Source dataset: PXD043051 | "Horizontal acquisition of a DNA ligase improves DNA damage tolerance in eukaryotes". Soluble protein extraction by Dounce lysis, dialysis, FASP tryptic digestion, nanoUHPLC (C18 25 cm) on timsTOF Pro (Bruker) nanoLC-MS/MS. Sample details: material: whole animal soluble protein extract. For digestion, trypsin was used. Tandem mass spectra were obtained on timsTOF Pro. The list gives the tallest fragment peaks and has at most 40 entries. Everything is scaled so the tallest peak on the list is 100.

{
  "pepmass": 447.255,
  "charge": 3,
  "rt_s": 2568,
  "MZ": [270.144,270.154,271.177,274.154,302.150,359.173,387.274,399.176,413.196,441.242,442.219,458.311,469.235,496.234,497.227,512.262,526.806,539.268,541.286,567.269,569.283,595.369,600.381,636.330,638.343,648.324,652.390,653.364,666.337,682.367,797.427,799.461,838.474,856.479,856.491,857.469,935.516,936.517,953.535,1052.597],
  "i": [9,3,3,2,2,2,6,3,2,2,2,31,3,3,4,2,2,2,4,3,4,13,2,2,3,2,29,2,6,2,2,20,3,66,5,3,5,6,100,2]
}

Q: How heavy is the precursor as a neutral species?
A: The calculation (m/z − 1.00728) × 3 returns 1338.743 Da.

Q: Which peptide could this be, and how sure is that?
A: TSVVPGFGHAVLR, secure, 99%

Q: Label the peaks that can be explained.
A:
953.535 y9
856.479 y8
458.311 y4
652.390 y6
799.461 y7
595.369 y5
270.144 b3-H2O
387.274 y3
936.517 y9-NH3
496.234 internal PGFGH
271.177 y2-NH3
567.269 internal PGFGHA
399.176 internal GFGH
526.806 y10++
413.196 internal FGHA
359.173 internal PGFG
302.150 internal PGF
1052.597 y10

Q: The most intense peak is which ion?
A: You are looking at y9 at m/z 953.535, which corresponds to the last 9 residues (PGFGHAVLR), charge 1+.

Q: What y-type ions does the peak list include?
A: y3, y4, y5, y6, y7, y8, y9 and y10.